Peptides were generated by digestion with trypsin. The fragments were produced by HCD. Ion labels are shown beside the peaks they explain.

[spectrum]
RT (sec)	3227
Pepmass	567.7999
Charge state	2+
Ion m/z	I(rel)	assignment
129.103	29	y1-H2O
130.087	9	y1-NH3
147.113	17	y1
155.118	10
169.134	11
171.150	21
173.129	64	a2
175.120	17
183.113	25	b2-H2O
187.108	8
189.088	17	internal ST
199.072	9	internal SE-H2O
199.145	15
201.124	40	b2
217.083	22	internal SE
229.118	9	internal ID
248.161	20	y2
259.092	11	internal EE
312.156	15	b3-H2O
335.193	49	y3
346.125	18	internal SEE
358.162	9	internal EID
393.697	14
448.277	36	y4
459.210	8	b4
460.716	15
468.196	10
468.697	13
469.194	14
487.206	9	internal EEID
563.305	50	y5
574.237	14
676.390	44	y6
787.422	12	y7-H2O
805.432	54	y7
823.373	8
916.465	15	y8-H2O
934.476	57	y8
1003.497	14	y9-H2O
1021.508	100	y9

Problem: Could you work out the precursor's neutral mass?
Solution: (m/z − 1.00728) × 2 = 1133.585 Da.

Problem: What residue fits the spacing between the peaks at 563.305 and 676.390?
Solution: A difference of 113.085 is observed; it matches leucine or isoleucine (L/I), residue mass 113.084.

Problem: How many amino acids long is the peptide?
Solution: Peptide length = 10 residues.

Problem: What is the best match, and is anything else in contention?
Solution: LSEEIDLSTK, high, 99%